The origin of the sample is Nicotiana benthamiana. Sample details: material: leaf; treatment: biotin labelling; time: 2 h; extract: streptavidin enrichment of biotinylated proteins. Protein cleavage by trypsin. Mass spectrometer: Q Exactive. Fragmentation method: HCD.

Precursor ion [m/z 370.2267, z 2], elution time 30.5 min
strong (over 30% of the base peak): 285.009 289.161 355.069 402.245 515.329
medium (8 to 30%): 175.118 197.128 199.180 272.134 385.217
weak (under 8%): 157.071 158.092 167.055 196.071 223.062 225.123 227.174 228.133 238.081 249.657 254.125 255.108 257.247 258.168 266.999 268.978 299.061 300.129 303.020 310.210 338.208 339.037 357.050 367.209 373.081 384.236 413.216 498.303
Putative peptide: (pyro)-QIIIGGR (98%)
Mods: cyclisation to pyroglutamate on the N-terminus | Matched intensity: 60% | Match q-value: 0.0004 | Neutral mass: 738.439 Da
Peak assignments:
y4: 402.245
y3: 289.161
y5: 515.329
a2: 197.128
y3-NH3: 272.134
y1: 175.118
internal-II-CO: 199.180
y4-NH3: 385.217
b2: 225.123
b3: 338.208
y1-NH3: 158.092
internal-II: 227.174
y5(2+): 258.168
internal-IGG: 228.133
a3: 310.210
y5-NH3: 498.303
y4-H2O: 384.236
y5-NH3(2+): 249.657